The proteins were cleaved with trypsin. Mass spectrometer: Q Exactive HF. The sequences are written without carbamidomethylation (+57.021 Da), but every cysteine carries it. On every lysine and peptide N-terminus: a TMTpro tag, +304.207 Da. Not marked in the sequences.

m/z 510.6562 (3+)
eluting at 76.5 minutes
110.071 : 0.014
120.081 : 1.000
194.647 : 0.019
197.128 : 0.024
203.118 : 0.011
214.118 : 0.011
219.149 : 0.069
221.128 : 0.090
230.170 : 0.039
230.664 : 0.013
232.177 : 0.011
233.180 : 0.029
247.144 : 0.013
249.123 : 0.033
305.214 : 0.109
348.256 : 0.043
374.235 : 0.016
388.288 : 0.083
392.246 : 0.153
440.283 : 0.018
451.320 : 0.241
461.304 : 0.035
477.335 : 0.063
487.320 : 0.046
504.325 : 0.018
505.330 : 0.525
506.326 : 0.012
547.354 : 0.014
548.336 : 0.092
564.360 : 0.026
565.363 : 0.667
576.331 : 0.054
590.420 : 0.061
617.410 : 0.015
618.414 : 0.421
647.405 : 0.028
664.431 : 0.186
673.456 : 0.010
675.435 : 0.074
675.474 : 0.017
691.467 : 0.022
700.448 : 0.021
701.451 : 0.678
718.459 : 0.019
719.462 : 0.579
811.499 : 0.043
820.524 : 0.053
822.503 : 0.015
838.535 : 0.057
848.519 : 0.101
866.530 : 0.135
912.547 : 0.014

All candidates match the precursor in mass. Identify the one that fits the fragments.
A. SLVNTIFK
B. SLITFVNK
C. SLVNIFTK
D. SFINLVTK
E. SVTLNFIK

B fits best.

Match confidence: confident, 99%
Ions assigned: 120.08 immonium F, 701.45 b4-H2O, 565.36 y2, 719.46 b4, 505.33 b2, 618.41 b3, 451.32 y1, 664.43 y3, 392.25 b1, 866.53 b5, 305.21 whole tag, 848.52 b5-H2O, 548.34 y2-NH3, 221.13 int. TF-CO, 219.15 int. FV-CO, 477.34 a2, 590.42 a3, 838.54 a5, 487.32 b2-H2O, 811.50 y4, 249.12 int. TF, 647.41 y3-NH3, 691.47 a4, 547.35 y2-H2O, 912.55 y5, 247.14 int. FV, 214.12 int. VN